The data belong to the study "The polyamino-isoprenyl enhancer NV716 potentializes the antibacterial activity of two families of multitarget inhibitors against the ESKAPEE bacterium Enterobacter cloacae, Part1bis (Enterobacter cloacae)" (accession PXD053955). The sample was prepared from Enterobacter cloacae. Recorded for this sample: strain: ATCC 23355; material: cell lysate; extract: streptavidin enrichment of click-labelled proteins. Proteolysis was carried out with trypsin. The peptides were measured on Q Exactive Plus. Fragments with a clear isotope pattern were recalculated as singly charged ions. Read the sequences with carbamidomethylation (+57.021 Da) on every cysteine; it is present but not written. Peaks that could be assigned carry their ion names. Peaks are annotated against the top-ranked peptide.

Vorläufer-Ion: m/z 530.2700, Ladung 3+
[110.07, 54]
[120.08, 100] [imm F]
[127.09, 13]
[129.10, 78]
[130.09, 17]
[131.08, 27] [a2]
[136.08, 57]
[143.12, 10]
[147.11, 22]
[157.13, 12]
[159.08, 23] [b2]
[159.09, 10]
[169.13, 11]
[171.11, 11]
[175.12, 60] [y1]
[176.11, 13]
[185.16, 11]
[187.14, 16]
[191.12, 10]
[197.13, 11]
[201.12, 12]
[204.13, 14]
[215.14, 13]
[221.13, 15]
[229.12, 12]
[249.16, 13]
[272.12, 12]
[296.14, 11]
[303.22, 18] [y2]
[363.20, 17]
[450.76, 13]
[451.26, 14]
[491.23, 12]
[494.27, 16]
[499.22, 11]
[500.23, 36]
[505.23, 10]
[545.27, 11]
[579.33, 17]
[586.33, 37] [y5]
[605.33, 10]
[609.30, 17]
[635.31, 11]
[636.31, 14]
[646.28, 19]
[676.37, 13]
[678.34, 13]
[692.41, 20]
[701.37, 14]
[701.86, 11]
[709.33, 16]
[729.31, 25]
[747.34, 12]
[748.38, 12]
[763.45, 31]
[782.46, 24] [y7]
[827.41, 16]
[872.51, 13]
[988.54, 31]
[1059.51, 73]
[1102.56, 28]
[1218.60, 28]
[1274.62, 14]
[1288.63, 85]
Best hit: TGIAFDDSPVPADKR, highly likely
Formula: C69H109N19O24; Theoretical neutral mass: 1587.7893 Da; Error: -0.7 ppm; Bond coverage: 5 of 14; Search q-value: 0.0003